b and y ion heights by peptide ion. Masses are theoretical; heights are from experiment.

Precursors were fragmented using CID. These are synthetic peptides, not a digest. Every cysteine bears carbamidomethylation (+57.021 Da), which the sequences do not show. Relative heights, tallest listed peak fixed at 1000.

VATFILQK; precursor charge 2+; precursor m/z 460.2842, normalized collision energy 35
147.1128 (100) [y1]
272.1605 (500) [b3]
275.1714 (200) [y2]
388.2554 (300) [y3]
419.2289 (200) [b4]
501.3395 (400) [y4]
532.3130 (200) [b5]
645.3970 (100) [b6]
648.4079 (1000) [y5]
773.4556 (300) [b7]

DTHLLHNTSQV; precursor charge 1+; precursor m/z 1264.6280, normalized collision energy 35
354.1408 (20) [b3]
467.2249 (160) [b4]
548.2675 (30) [y5]
580.3090 (290) [b5]
685.3264 (690) [y6]
717.3679 (550) [b6]
798.4105 (440) [y7]
831.4108 (580) [b7]
911.4945 (240) [y8]
932.4584 (410) [b8]
1019.4905 (210) [b9]
1048.5535 (450) [y9]
1147.5491 (860) [b10]
1149.6011 (1000) [y10]

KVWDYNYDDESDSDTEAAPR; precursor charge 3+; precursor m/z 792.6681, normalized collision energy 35
272.1717 (320) [y2]
322.6718 (20) [y6++]
343.2088 (270) [y3]
414.2500 (290) [b3]
481.2147 (10) [y9++]
524.7307 (60) [y10++]
529.2769 (50) [b4]
543.2885 (200) [y5]
589.2520 (20) [y11++]
600.2538 (30) [b9++]
644.3362 (200) [y6]
646.7655 (40) [y12++]
664.7751 (80) [b10++]
692.3402 (90) [b5]
704.2789 (40) [y13++]
708.2911 (150) [b11++]
759.3632 (160) [y7]
765.8046 (260) [b12++]
806.3832 (50) [b6]
809.3206 (120) [b13++]
842.8321 (20) [y15++]
846.3952 (180) [y8]
866.8341 (200) [b14++]
917.3579 (210) [b15++]
924.3638 (30) [y16++]
961.4221 (120) [y9]
969.4465 (90) [b7]
981.8772 (330) [y17++]
1017.3978 (530) [b17++]
1048.4541 (120) [y10]
1052.9164 (1000) [b18++]
1084.4734 (70) [b8]
1101.4427 (30) [b19++]
1124.4510 (10) [y19++]
1199.5004 (50) [b9]
1328.5430 (70) [b10]
1415.5750 (30) [b11]
1530.6019 (10) [b12]

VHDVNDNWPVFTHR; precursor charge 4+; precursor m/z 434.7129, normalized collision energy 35
175.1190 (10) [y1]
187.4362 (30) [y4+++]
220.4590 (20) [y5+++]
237.1346 (60) [b2]
252.8099 (60) [y6+++]
283.1401 (30) [b5++]
312.1779 (30) [y2]
314.8363 (50) [y7+++]
330.1848 (10) [y5++]
340.6536 (40) [b6++]
352.1616 (20) [b3]
352.8506 (40) [y8+++]
378.7112 (1000) [y6++]
391.1930 (40) [y9+++]
397.6750 (140) [b7++]
413.2256 (40) [y3]
451.2299 (30) [b4]
462.2301 (20) [y11+++]
471.7509 (400) [y7++]
490.7147 (260) [b8++]
528.7723 (110) [y8++]
560.2939 (40) [y4]
565.2729 (40) [b5]
586.2858 (70) [y9++]
588.7753 (50) [b10++]
643.3073 (10) [y10++]
680.2998 (30) [b6]
794.3428 (50) [b7]

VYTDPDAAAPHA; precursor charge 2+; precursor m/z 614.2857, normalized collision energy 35
227.1139 (70) [y2]
263.1390 (270) [b2]
269.1426 (20) [y6++]
324.1666 (90) [y3]
364.1867 (120) [b3]
375.1825 (120) [y8++]
395.2037 (220) [y4]
432.6960 (20) [y9++]
466.2408 (120) [y5]
479.2137 (440) [b4]
483.2198 (90) [y10++]
537.2780 (80) [y6]
564.7515 (330) [y11++]
569.7618 (240) [b11++]
576.2664 (260) [b5]
652.3049 (60) [y7]
691.2933 (60) [b6]
749.3577 (760) [y8]
762.3304 (90) [b7]
833.3676 (300) [b8]
864.3846 (260) [y9]
904.4047 (130) [b9]
965.4323 (1000) [y10]
1001.4575 (10) [b10]